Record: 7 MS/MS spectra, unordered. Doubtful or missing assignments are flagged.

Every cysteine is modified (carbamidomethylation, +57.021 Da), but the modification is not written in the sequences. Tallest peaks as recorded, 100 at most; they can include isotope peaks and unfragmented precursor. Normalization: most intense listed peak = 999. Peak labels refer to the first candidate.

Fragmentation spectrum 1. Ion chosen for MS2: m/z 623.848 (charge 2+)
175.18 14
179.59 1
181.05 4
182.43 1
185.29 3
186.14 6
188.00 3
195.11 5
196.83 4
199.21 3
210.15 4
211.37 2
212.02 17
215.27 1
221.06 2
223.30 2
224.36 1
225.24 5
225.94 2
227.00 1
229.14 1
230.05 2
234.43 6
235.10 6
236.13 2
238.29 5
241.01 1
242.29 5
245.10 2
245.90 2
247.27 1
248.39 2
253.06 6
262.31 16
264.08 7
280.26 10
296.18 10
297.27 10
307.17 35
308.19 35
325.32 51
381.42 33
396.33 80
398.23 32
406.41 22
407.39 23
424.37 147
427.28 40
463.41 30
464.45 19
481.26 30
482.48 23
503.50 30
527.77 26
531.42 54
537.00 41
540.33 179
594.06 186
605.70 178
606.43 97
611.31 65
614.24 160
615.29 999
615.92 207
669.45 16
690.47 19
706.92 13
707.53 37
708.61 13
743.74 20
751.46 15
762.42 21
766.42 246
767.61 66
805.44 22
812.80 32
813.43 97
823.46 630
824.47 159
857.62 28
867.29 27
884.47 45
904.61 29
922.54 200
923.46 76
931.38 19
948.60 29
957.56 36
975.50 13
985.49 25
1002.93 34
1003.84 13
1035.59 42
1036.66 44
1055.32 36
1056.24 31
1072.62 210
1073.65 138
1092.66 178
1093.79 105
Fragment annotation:
- y3, 427.28
- y4, 540.33
- y6, 766.42
- y7, 823.46
- y8, 922.54
- y9, 1035.59
- y10, 1092.66
- b3, 325.32
- b4, 424.37
- b5, 481.26
- b7, 707.53
- b9, 957.56
- b10, 1072.62
- y7-H2O, 805.44
- y8-H2O, 904.61
- b3-H2O, 307.17
- b4-H2O, 406.41
- b4-NH3, 407.39
- b5-H2O, 463.41
- a4, 396.33
- prec-H2O++, 615.29
- b7 13C, 708.61
- y6 13C, 767.61
- y7 13C, 824.47
- y8 13C, 923.46
- b10 13C, 1073.65
- y10 13C, 1093.79
Likeliest peptide: [Delta:H(2)C(2)]-KGLVGPELHDR
Reliability: fairly confident
Alternative assignments: none

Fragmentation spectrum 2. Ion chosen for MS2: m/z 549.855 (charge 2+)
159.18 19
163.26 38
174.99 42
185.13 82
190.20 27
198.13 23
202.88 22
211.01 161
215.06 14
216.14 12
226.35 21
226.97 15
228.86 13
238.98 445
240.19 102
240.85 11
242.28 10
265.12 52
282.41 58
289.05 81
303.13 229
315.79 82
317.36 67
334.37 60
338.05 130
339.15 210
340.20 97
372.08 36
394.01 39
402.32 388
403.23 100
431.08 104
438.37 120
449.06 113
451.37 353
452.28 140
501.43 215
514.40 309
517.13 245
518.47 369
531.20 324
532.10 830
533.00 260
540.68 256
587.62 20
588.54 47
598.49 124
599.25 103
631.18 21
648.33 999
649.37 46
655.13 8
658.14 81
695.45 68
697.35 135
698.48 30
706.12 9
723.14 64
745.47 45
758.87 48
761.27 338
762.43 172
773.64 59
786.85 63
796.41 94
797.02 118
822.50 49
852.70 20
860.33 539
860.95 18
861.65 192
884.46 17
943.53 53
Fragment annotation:
- y1, 174.99
- y2, 303.13
- y3, 402.32
- y4, 501.43
- y5, 648.33
- y6, 761.27
- y7, 860.33
- b2, 238.98
- b3, 338.05
- b4, 451.37
- b5, 598.49
- b6, 697.35
- b7, 796.41
- a2, 211.01
- prec-H2O++, 540.68
- y3 13C, 403.23
- b4 13C, 452.28
- y5 13C, 649.37
- b6 13C, 698.48
- y6 13C, 762.43
Likeliest peptide: [Delta:H(2)C(2)]-VLVLFVVQR
Reliability: fairly confident
Alternative assignments: none

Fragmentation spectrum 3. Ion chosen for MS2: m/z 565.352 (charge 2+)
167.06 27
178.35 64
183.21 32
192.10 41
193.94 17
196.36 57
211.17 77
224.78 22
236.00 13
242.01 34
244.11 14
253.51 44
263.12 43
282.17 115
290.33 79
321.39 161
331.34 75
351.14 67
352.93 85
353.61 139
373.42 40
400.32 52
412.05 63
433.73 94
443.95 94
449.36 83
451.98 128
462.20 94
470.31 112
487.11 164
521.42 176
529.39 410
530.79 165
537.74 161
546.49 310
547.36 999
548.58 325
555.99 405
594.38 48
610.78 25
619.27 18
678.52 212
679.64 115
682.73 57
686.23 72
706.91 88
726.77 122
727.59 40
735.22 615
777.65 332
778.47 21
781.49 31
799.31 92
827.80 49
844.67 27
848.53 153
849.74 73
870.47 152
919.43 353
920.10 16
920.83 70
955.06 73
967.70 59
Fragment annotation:
- y3, 331.34
- y6, 678.52
- y7, 777.65
- y8, 848.53
- y9, 919.43
- b2, 211.17
- b3, 282.17
- b7, 686.23
- b8, 799.31
- b9, 870.47
- b8-H2O, 781.49
- a2, 183.21
- prec-H2O++, 555.99
- y6 13C, 679.64
- y7 13C, 778.47
Likeliest peptide: [Delta:H(2)C(2)]-LAAAVFSLAIK
Reliability: leaning
Alternative assignments: none

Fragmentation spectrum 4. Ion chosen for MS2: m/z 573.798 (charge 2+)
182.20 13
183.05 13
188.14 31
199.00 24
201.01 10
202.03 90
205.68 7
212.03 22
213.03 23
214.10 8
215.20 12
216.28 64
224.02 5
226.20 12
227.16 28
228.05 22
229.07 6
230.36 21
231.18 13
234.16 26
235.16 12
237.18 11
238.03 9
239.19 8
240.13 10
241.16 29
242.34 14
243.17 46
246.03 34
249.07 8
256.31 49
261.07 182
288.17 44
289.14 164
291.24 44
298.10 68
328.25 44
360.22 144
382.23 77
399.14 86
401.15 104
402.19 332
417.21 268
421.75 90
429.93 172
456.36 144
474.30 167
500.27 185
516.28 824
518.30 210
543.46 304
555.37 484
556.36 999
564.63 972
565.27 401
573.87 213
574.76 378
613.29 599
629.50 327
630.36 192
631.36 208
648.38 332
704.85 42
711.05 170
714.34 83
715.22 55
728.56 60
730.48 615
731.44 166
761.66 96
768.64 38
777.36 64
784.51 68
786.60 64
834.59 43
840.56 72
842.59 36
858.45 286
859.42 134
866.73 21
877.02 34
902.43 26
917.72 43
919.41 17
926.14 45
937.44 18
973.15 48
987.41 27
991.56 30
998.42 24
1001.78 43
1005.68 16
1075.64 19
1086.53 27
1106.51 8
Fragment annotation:
- y3, 402.19
- y4, 516.28
- y5, 629.50
- y6, 730.48
- y7++, 429.93
- b3, 417.21
- b4, 518.30
- b5, 631.36
- b3-H2O, 399.14
- b4-H2O, 500.27
- b5-H2O, 613.29
- a2, 261.07
- b2 or y2, 289.14
- y7 or b7, 858.45
- prec-H2O++, 564.63
- y6 13C, 731.44
Likeliest peptide: [Delta:H(2)C(2)]-DFQTINLNR
Reliability: leaning
Alternative assignments: none

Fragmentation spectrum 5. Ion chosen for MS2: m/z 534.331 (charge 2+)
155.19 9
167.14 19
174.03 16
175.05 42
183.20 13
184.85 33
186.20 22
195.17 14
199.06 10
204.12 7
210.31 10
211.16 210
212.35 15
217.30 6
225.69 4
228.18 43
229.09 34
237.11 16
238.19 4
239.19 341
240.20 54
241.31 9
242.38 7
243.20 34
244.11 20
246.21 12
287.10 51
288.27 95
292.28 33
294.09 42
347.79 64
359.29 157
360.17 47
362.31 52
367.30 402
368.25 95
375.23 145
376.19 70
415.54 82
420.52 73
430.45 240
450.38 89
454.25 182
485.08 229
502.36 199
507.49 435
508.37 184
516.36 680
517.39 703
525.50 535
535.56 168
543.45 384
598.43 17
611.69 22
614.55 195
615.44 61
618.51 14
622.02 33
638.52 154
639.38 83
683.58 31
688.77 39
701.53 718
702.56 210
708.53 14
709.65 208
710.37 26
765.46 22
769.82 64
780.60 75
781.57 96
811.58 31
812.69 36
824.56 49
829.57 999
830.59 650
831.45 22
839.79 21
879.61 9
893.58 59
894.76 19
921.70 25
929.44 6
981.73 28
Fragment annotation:
- y1, 175.05
- y2, 288.27
- y3, 359.29
- y4, 430.45
- y5, 543.45
- y6, 614.55
- y7, 701.53
- y8, 829.57
- y8++, 415.54
- b2, 239.19
- b3, 367.30
- b4, 454.25
- b6, 638.52
- b7, 709.65
- b8, 780.60
- b9, 893.58
- y7-H2O, 683.58
- y8-H2O, 811.58
- y8-NH3, 812.69
- b5-H2O, 507.49
- a2, 211.16
- prec-H2O++, 525.50
- y3 13C, 360.17
- b3 13C, 368.25
- y6 13C, 615.44
- b6 13C, 639.38
- y7 13C, 702.56
- y8 13C, 830.59
- b9 13C, 894.76
Likeliest peptide: [Delta:H(2)C(2)]-VLQSALAAIR
Reliability: fairly confident
Alternative assignments: none

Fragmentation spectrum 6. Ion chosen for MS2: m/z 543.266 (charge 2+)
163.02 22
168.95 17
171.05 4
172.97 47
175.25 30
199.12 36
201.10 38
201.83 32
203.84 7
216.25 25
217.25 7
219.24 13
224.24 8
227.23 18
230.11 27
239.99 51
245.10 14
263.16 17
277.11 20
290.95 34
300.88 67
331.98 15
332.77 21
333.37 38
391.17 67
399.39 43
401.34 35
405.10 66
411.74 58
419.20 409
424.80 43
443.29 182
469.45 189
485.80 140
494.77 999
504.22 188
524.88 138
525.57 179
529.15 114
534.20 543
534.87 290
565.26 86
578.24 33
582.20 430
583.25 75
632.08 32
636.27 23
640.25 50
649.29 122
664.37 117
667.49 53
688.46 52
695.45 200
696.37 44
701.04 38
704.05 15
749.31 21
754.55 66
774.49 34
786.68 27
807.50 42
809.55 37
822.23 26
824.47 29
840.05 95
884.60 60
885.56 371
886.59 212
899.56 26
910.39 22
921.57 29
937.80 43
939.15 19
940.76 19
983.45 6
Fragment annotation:
- y4, 419.20
- y5, 582.20
- y6, 695.45
- y7, 885.56
- y7++, 443.29
- b2, 201.10
- b3, 391.17
- b4, 504.22
- b5, 667.49
- y4-H2O, 401.34
- y5-NH3, 565.26
- b5-H2O, 649.29
- b8-H2O, 921.57
- a2, 172.97
- prec-H2O++, 534.20
- y5 13C, 583.25
- y6 13C, 696.37
- y7 13C, 886.59
Likeliest peptide: AEW[Trp->Kynurenin]LYSQGK
Reliability: fairly confident
Alternative assignments: none

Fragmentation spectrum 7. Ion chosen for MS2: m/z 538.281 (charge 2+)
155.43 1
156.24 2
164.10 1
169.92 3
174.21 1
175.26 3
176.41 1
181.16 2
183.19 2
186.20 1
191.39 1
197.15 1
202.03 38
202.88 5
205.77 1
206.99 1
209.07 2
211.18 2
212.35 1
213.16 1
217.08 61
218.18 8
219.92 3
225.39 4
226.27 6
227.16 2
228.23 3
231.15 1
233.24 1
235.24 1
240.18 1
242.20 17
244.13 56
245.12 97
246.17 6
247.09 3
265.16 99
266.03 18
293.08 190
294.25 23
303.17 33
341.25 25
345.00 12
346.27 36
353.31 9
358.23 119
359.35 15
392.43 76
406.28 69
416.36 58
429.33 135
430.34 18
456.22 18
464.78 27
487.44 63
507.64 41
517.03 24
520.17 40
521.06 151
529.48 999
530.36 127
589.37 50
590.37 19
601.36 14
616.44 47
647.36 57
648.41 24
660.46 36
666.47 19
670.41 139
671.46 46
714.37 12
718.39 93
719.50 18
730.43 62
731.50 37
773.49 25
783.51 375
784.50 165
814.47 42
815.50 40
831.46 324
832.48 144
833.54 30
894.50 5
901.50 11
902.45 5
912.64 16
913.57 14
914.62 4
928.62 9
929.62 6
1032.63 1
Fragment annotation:
- y2, 303.17
- y3, 416.36
- y4, 487.44
- y5, 616.44
- y6, 730.43
- y7, 831.46
- b2, 245.12
- b3, 346.27
- b5, 589.37
- b6, 660.46
- b7, 773.49
- y7-NH3, 814.47
- prec-H2O++, 529.48
- b5 13C, 590.37
- y6 13C, 731.50
- y7 13C, 832.48
Likeliest peptide: [Delta:H(2)C(2)]-FATNEAIQR
Reliability: leaning
Alternative assignments: none

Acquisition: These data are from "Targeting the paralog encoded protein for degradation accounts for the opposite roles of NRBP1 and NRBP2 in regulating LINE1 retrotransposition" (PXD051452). Source organism: Homo sapiens. Proteins were subjected to digestion with trypsin. Low-resolution MS/MS; allow 0.5 m/z on fragment masses.